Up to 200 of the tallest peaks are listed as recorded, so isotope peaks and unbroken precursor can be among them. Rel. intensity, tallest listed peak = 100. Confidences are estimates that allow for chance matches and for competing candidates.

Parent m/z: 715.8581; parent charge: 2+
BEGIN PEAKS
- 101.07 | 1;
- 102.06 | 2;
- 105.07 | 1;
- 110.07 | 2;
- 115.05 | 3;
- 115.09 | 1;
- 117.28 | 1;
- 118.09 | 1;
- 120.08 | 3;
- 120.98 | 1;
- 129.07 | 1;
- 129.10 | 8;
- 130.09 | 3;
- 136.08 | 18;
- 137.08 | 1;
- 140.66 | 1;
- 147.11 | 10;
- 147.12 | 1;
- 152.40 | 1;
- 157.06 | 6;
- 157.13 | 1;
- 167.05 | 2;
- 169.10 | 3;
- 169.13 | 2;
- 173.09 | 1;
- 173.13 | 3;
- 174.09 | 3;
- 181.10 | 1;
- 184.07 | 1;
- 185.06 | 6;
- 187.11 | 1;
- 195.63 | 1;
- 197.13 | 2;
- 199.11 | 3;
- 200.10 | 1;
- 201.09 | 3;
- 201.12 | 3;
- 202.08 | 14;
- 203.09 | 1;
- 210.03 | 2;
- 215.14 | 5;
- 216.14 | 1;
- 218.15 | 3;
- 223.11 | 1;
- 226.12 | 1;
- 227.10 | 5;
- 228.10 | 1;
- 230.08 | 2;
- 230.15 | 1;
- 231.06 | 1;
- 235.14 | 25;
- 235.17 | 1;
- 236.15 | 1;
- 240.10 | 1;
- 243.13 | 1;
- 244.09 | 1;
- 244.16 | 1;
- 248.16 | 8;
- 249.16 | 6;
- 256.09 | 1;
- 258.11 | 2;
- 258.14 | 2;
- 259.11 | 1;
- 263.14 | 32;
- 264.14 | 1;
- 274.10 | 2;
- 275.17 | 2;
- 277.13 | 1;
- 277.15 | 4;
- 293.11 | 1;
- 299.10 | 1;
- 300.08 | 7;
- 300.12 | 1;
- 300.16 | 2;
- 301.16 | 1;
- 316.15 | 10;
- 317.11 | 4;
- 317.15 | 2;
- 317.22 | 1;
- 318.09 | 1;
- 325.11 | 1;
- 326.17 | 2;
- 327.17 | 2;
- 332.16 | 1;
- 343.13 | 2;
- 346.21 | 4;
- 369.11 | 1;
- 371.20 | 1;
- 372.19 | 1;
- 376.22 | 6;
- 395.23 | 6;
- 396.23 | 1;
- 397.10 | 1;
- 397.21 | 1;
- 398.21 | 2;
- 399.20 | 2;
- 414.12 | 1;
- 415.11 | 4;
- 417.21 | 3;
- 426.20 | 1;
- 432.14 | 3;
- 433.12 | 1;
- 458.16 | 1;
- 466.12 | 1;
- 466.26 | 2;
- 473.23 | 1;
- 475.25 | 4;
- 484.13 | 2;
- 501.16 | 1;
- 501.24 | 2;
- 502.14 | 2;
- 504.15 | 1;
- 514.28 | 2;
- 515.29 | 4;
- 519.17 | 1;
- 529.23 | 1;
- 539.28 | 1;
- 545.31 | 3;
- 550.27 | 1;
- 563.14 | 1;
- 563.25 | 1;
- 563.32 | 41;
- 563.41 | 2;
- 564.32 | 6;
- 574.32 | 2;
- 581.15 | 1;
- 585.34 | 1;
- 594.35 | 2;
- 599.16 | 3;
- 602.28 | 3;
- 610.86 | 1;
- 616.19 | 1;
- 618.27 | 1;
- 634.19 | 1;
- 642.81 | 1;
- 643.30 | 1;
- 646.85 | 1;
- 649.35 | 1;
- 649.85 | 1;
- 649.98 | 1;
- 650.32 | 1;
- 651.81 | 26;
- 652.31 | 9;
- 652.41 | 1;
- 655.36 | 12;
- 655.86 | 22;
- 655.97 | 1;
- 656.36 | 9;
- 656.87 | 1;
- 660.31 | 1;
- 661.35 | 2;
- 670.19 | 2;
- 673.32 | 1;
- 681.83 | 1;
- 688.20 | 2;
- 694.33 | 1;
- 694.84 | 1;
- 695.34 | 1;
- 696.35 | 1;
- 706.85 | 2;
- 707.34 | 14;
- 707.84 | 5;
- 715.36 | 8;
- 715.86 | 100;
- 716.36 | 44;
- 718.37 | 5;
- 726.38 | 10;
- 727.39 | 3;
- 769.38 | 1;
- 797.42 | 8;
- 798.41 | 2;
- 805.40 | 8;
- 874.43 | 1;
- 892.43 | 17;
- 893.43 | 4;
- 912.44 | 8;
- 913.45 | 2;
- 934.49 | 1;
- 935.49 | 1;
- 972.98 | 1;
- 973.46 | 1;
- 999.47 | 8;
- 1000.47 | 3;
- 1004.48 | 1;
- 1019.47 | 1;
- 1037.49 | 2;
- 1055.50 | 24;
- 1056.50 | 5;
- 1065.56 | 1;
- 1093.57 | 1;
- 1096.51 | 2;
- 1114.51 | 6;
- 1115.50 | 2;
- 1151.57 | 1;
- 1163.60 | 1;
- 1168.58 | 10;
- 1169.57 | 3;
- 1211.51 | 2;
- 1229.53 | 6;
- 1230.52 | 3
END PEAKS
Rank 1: VYIYSSGSVEAQK
Match confidence: 99%
Mods: none
Error: -5.1 ppm
Explained intensity: 28%
Bond coverage: 11 of 12
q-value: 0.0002
Order not shown by the fragments: V1-Y2
Labelled peaks: 147.11 -> y1 | 275.17 -> y2 | 346.21 -> y3 | 475.25 -> y4 | 574.32 -> y5 | 661.35 -> y6 | 718.37 -> y7 | 805.40 -> y8 | 892.43 -> y9 | 1055.50 -> y10 | 1168.58 -> y11 | 263.14 -> b2 | 376.22 -> b3 | 539.28 -> b4 | 129.10 -> y1-H2O | 130.09 -> y1-NH3 | 258.14 -> y2-NH3 | 874.43 -> y9-H2O | 1037.49 -> y10-H2O | 235.14 -> a2 | 706.85 -> precursor-H2O++ | 707.34 -> precursor-NH3++ | 300.16 -> VEA internal | 316.15 -> SVE internal | 101.07 -> immonium Q | 102.06 -> immonium E | 136.08 -> immonium Y | 137.08 -> immonium Y 13C | 236.15 -> a2 13C | 264.14 -> b2 13C | 317.15 -> SVE internal 13C | 707.84 -> precursor-NH3++ 13C | 893.43 -> y9 13C | 1056.50 -> y10 13C

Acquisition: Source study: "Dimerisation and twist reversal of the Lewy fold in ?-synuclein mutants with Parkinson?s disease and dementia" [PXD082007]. The sample derives from Homo sapiens. The sample: material: brain; extract: sarkosyl-insoluble fraction; method: label-free LC-MS/MS, Q Exactive Plus. Proteolytic enzyme: trypsin. Ions fragmented via HCD.